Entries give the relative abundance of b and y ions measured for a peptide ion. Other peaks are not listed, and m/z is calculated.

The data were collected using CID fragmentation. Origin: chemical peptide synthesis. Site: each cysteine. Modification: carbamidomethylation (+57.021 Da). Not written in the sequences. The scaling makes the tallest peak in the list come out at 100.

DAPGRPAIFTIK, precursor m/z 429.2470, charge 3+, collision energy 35
'147.11' '4' = y1
'181.13' '1' = y3++
'187.07' '9' = b2
'249.13' '1' = b5++
'260.20' '8' = y2
'284.12' '1' = b3
'311.20' '1' = y5++
'333.17' '3' = b7++
'341.15' '19' = b4
'361.24' '2' = y3
'395.25' '3' = y7++
'463.25' '1' = b9++
'473.30' '2' = y8++
'497.25' '3' = b5
'501.81' '12' = y9++
'508.31' '2' = y4
'550.33' '100' = y10++
'570.31' '3' = b11++
'594.30' '2' = b6
'621.40' '1' = y5
'665.34' '1' = b7
'692.43' '1' = y6
'778.42' '1' = b8
'789.49' '1' = y7
'1026.54' '1' = b10

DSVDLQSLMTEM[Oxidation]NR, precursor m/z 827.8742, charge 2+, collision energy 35
'289.16' '6' = y2
'417.16' '7' = b4
'436.20' '13' = y3
'499.23' '86' = y8++
'530.25' '16' = b5
'563.26' '6' = y9++
'565.24' '28' = y4
'619.80' '12' = y10++
'658.30' '13' = b6
'666.29' '62' = y5
'677.31' '11' = y11++
'726.84' '4' = y12++
'745.34' '21' = b7
'770.36' '15' = y13++
'797.33' '100' = y6
'858.42' '9' = b8
'910.41' '23' = y7
'989.46' '17' = b9
'997.44' '59' = y8
'1090.51' '11' = b10
'1125.50' '32' = y9
'1219.55' '5' = b11
'1238.59' '7' = y10
'1353.61' '5' = y11
'1366.59' '25' = b12
'1480.63' '11' = b13

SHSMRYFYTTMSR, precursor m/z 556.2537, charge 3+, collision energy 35
'156.57' '1' = b3++
'175.12' '3' = y1
'197.10' '1' = y3++
'222.09' '1' = b4++
'225.10' '14' = b2
'262.15' '2' = y2
'298.15' '1' = y5++
'300.14' '1' = b5++
'312.13' '3' = b3
'379.68' '1' = y6++
'381.67' '4' = b6++
'393.19' '4' = y3
'453.21' '1' = y7++
'455.21' '5' = b7++
'494.24' '9' = y4
'534.74' '12' = y8++
'536.74' '14' = b8++
'587.26' '6' = b9++
'595.29' '11' = y5
'599.27' '1' = b5
'612.80' '4' = y9++
'637.78' '3' = b10++
'678.32' '16' = y10++
'703.30' '3' = b11++
'721.83' '100' = y11++
'746.82' '2' = b12++
'758.35' '8' = y6
'762.34' '1' = b6
'790.36' '1' = y12++
'905.42' '1' = y7
'909.40' '3' = b7
'1068.48' '1' = y8
'1072.47' '1' = b8
'1173.51' '1' = b9
'1274.56' '1' = b10

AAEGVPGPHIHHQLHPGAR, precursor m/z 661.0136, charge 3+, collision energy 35
'246.16' '1' = y2
'269.15' '1' = y5++
'272.12' '1' = b3
'303.18' '1' = y3
'329.15' '2' = b4
'400.23' '7' = y4
'428.21' '7' = b5
'458.25' '1' = y8++
'465.25' '1' = b10++
'525.27' '1' = b6
'526.78' '2' = y9++
'533.78' '1' = b11++
'537.29' '2' = y5
'582.29' '2' = b7
'583.32' '2' = y10++
'602.30' '1' = b12++
'650.37' '1' = y6
'651.85' '15' = y11++
'666.33' '1' = b13++
'679.34' '1' = b8
'700.38' '2' = y12++
'722.88' '1' = b14++
'728.89' '2' = y13++
'777.41' '100' = y14++
'778.43' '18' = y7
'791.41' '1' = b15++
'816.40' '1' = b9
'839.93' '1' = b16++
'855.46' '5' = y16++
'868.44' '1' = b17++
'903.96' '1' = b18++
'915.49' '1' = y8
'919.98' '2' = y17++
'929.48' '1' = b10
'1052.55' '1' = y9
'1066.54' '1' = b11
'1165.63' '1' = y10
'1203.60' '1' = b12
'1302.69' '1' = y11

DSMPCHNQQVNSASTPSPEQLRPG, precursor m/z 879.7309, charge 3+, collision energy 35
'285.67' '1' = y5++
'329.19' '5' = y3
'334.11' '1' = b3
'350.19' '1' = y6++
'398.72' '4' = y7++
'431.16' '1' = b4
'442.24' '4' = y8++
'442.28' '4' = y4
'490.76' '12' = y9++
'541.29' '7' = y10++
'549.71' '1' = b9++
'570.34' '5' = y5
'584.80' '4' = y11++
'591.19' '4' = b5
'599.24' '6' = b10++
'620.32' '3' = y12++
'656.26' '6' = b11++
'663.84' '4' = y13++
'699.38' '9' = y6
'699.78' '9' = b12++
'720.86' '4' = y14++
'728.25' '3' = b6
'735.30' '29' = b13++
'770.39' '15' = y15++
'778.81' '14' = b14++
'796.43' '16' = y7
'829.34' '36' = b15++
'834.42' '3' = y16++
'842.29' '31' = b7
'883.46' '1' = y8
'898.45' '1' = y17++
'921.38' '5' = b17++
'970.35' '2' = b8
'980.52' '100' = y9
'1034.43' '6' = b19++
'1081.56' '13' = y10
'1098.41' '8' = b9
'1098.46' '8' = b20++
'1152.54' '5' = y21++
'1155.00' '17' = b21++
'1168.60' '16' = y11
'1197.48' '6' = b10
'1218.06' '2' = y22++
'1233.05' '33' = b22++
'1239.63' '4' = y12
'1261.58' '1' = y23++
'1281.58' '1' = b23++
'1311.52' '2' = b11
'1326.66' '4' = y13
'1398.55' '1' = b12
'1440.71' '3' = y14
'1469.59' '3' = b13
'1539.78' '1' = y15
'1556.62' '2' = b14
'1657.67' '4' = b15

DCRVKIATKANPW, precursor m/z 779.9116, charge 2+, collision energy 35
'276.06' '1' = b2
'302.15' '17' = y2
'394.21' '1' = y7++
'416.19' '3' = y3
'432.17' '1' = b3
'472.75' '1' = b8++
'487.23' '1' = y4
'514.80' '1' = y9++
'531.23' '1' = b4
'536.80' '2' = b9++
'564.33' '1' = y10++
'572.32' '10' = b10++
'615.32' '3' = y5
'629.34' '21' = b11++
'642.38' '1' = y11++
'659.33' '3' = b5
'677.87' '8' = b12++
'716.37' '3' = y6
'722.40' '100' = y12++
'772.41' '3' = b6
'787.41' '1' = y7
'843.45' '4' = b7
'900.49' '3' = y8
'944.50' '2' = b8
'1028.59' '3' = y9
'1072.59' '7' = b9
'1127.66' '2' = y10
'1143.63' '7' = b10
'1257.67' '20' = b11
'1283.76' '1' = y11
'1354.73' '1' = b12
'1443.79' '1' = y12

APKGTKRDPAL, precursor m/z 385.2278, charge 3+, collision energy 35
'132.10' '6' = y1
'169.10' '10' = b2
'203.14' '1' = y2
'228.13' '1' = b5++
'286.16' '1' = y5++
'297.19' '1' = b3
'300.19' '31' = y3
'350.21' '1' = y6++
'354.21' '1' = b4
'370.23' '18' = b7++
'400.73' '1' = y7++
'415.22' '1' = y4
'427.75' '100' = b8++
'429.25' '9' = y8++
'455.26' '1' = b5
'476.27' '15' = b9++
'493.29' '16' = y9++
'511.79' '42' = b10++
'541.82' '20' = y10++
'571.32' '1' = y5
'583.36' '1' = b6
'699.41' '1' = y6
'739.46' '1' = b7
'800.46' '1' = y7
'854.48' '1' = b8
'857.48' '1' = y8
'985.58' '1' = y9